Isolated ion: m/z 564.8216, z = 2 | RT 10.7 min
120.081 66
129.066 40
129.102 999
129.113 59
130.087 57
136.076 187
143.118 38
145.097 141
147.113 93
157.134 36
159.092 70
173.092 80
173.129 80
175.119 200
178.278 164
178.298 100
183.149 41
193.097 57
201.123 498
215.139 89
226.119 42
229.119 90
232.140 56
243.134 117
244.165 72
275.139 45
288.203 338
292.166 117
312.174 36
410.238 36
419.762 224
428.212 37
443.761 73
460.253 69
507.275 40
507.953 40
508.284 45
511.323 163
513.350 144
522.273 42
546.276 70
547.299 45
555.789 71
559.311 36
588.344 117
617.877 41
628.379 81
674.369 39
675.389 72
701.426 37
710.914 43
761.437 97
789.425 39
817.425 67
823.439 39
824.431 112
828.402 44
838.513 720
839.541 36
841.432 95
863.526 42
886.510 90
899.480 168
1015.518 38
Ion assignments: {"y1": 175.119, "y2": 288.203, "y4": 460.253, "y5": 588.344, "y6": 701.426, "y8": 886.510, "y8^2": 443.761, "y9^2": 508.284, "b2": 243.134, "b4": 428.212, "b8": 841.432, "b8-H2O": 823.439, "b8-NH3": 824.431, "a2": 215.139, "imm(R)": 129.113}
Assignment: IEANLKGDIR
Reliability: 99%
Elemental formula: C48H85N15O16
Theoretical neutral mass: 1127.6299 Da
Matched intensity: 21%
Backbone bonds with an ion: 7 of 9
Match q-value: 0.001
Source protein: Testicular spindle-associated protein SHCBP1L (Shcbp1l, Q3TTP0)
Protein positions: 626-635
Taxon: Mus musculus
Residues the ladder does not order: A3-N4, G7-D8

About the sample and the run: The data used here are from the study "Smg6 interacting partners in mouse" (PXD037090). Sample from Mus musculus. Conditions of this sample: material: chromatoid body from testis; genotype: control (Smg6 floxed, Ngn3-Cre negative); extract: DDX4 immunoprecipitation (chromatoid body isolation). The protein sample was treated with trypsin for digestion. Which instrument and fragmentation? LTQ Orbitrap Elite and HCD.